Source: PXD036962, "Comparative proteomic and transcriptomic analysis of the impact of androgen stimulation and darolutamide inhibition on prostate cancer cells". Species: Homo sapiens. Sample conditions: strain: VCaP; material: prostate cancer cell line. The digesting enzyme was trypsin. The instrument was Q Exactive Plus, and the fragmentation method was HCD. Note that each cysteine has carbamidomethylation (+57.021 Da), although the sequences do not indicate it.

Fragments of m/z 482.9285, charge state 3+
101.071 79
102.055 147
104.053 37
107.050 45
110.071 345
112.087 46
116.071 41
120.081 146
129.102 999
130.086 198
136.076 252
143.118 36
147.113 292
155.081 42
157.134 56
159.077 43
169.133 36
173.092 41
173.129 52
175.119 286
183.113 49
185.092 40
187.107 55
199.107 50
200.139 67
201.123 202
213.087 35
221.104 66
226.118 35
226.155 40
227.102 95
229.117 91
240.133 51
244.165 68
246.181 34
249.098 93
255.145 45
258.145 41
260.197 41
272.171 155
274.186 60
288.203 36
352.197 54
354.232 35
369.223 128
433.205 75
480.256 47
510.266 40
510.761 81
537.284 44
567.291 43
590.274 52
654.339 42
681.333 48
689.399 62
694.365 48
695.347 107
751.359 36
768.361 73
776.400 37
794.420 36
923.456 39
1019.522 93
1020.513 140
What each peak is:
m/z 175.119: y1 +R
m/z 272.171: y2 +P
m/z 369.223: y3 +P
m/z 1019.522: y9
m/z 510.266: y9^2
m/z 229.117: b2 +VE
m/z 255.145: y2-17
m/z 352.197: y3-17
m/z 480.256: y4-17
m/z 567.291: y5-17
m/z 694.365: y6-18
m/z 695.347: y6-17
m/z 794.420: y7-17
m/z 201.123: a2
m/z 101.071: immonium Q
m/z 102.055: immonium E
m/z 112.087: immonium R-17
Candidate: VEAKPE(-h2o)VQSQPPR
How sure: 40%
Other contenders: VEAKPEVQS(-h2o)QPPR (confidence 30%)
The doubt is over which residue is modified.